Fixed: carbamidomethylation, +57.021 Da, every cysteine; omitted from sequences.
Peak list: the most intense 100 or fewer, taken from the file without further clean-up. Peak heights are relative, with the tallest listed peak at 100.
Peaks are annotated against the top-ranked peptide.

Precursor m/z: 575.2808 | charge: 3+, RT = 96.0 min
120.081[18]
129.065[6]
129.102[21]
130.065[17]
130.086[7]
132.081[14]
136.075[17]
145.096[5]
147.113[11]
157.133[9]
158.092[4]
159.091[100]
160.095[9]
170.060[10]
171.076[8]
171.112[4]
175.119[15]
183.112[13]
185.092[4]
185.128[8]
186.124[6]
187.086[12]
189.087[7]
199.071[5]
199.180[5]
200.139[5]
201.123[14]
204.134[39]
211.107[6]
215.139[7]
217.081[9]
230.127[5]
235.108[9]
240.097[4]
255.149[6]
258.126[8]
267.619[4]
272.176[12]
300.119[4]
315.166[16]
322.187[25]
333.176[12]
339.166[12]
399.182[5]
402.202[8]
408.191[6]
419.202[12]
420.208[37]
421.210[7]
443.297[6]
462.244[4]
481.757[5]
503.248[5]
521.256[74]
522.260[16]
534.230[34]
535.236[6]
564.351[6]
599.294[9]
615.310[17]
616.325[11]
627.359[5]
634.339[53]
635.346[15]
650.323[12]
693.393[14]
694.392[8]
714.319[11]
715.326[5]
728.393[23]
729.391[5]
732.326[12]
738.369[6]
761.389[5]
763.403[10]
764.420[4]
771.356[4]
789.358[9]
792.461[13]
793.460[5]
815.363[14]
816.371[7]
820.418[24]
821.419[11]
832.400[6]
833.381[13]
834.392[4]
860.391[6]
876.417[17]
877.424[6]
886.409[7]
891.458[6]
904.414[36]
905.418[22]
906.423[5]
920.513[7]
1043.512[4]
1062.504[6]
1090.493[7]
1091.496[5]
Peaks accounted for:
immonium F: 120.081
y(1)-H2O: 129.102
y(1)-NH3: 130.086
y(1): 147.113
immonium W: 159.091
immonium W iso1: 160.095
internal TS-H2O: 171.076
y(2)-H2O: 186.124
internal TS: 189.087
internal SE-H2O: 199.071
y(2): 204.134
internal LT: 215.139
internal SE: 217.081
a(2): 235.108
b(4) 2+: 267.619
y(3)-H2O: 315.166
y(3): 333.176
y(4)-H2O: 402.202
b(7)-H2O 2+: 408.191
b(3): 419.202
y(4): 420.208
y(4) iso1: 421.210
y(5)-H2O: 503.248
y(5): 521.256
y(5) iso1: 522.260
b(4): 534.230
b(4) iso1: 535.236
y(6)-H2O: 616.325
y(6): 634.339
y(6) iso1: 635.346
b(6)-H2O: 714.319
b(6)-H2O iso1: 715.326
b(6): 732.326
b(14) 2+: 789.358
b(7)-H2O: 815.363
b(7)-H2O iso1: 816.371
y(7): 820.418
y(7) iso1: 821.419
b(7): 833.381
a(8): 876.417
a(8) iso1: 877.424
b(8)-H2O: 886.409
y(8): 891.458
b(8): 904.414
b(8) iso1: 905.418
b(8) iso2: 906.423
a(9): 1062.504
b(9): 1090.493
b(9) iso1: 1091.496
Candidates, best first: {"DFRDPTTAWLTSEGK": "favoured, 65%", "DFRDPTTAWITSEGK": "outside chance, 30%"}
The I/L forms fit the peaks equally well.

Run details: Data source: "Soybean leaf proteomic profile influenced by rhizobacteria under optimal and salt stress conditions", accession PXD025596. In terms of species, the sample is from Glycine max. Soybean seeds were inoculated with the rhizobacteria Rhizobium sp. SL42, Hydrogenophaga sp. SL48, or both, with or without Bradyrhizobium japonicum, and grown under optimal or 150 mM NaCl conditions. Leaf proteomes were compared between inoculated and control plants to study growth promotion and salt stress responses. Recorded for this sample: material: leaf; setting: growth chamber, vermiculite; time: 28 days after planting. Peptides were produced with trypsin as the protease. The spectra were recorded on Q Exactive HF.